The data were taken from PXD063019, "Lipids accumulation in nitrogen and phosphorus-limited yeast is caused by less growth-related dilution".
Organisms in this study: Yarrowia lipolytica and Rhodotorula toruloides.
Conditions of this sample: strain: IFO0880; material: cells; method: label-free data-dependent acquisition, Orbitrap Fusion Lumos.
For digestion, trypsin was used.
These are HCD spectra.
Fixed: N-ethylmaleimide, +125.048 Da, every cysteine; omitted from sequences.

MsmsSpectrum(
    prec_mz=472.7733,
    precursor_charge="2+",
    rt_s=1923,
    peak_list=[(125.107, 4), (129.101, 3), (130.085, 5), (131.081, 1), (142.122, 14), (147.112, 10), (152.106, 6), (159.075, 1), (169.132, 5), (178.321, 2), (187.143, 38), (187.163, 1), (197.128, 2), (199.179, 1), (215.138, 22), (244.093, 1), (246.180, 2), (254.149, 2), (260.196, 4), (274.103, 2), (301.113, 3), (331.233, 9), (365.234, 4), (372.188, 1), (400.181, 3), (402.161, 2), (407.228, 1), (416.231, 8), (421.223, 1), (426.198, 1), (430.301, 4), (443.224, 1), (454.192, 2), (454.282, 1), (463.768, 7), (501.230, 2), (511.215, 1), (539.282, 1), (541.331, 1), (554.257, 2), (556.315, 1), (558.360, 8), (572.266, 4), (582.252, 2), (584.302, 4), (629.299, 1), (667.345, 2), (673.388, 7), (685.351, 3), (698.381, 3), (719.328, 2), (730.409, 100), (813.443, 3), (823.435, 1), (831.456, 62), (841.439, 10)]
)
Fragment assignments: 730.409: y7, 831.456: y8, 187.143: a2, 215.138: b2, 147.112: y1, 331.233: y3, 416.231: y8^2, 558.360: y5, 673.388: y6, 463.768: precursor-H2O^2, 130.085: y1-NH3, 260.196: y2, 430.301: y4, 685.351: b7, 813.443: y8-H2O, 129.101: y1-H2O, 301.113: int(GDQ), 400.181: int(GDQV), 254.149: b3-H2O, 197.128: b2-H2O, 402.161: int(TGDQ), 667.345: b7-H2O, 274.103: int(TGD), 541.331: y5-NH3, 159.075: int(TG), 244.093: int(DQ), 407.228: y8-H2O^2, 131.081: int(TG-CO)
Candidate: LTGDQVAIK
Probability: 0.99
Modifications: none
Formula: C41H73N11O14
Mass error: -1.9 ppm
Share of listed intensity explained: 80%
Bond coverage: 8 of 8
Neutral mass: 943.532 Da
Order not shown by the fragments: none